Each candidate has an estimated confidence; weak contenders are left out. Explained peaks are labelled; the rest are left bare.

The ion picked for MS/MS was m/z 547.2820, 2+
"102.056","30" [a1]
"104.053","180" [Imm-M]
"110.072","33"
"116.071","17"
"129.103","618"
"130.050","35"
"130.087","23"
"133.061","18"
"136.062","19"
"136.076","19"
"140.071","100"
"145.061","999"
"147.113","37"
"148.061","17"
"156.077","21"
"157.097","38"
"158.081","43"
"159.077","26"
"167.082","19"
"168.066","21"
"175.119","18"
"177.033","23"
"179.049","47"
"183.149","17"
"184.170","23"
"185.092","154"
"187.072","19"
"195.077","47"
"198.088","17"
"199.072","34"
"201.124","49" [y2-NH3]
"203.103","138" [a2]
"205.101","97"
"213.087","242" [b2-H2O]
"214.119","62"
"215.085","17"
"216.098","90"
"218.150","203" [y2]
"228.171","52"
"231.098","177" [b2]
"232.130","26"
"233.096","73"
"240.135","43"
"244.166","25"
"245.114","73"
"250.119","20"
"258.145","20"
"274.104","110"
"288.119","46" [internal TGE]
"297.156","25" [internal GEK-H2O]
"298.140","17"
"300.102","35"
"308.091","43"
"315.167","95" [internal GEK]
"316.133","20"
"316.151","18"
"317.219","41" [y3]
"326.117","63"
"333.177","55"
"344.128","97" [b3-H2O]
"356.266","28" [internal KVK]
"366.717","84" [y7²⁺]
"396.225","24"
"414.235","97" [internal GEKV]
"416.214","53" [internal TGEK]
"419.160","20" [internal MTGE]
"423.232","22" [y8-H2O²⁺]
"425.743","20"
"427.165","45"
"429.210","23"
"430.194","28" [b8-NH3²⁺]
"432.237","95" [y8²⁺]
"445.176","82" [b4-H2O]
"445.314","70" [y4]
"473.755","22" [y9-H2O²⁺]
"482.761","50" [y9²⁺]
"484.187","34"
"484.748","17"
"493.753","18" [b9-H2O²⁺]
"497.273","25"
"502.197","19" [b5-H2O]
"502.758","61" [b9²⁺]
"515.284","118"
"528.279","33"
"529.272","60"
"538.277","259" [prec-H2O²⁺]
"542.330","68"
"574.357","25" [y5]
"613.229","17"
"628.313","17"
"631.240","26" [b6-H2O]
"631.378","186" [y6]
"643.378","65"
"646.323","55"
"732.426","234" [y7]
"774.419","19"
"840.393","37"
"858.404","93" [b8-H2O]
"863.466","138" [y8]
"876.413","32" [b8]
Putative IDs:
  ETMTGEKVKA, confident, 99%
Modified residues: none; Theoretical neutral mass: 1092.5485 Da; Cleavages seen: 9 of 9; From protein: Fatty acid-binding protein, liver (Fabp1, P12710); Protein's organism: Mus musculus; Residues the ladder does not order: none

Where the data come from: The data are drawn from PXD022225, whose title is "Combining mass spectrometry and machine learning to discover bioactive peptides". Biological source: Mus musculus. The analysis was done without digesting the sample with a protease. Fragmentation mode: HCD.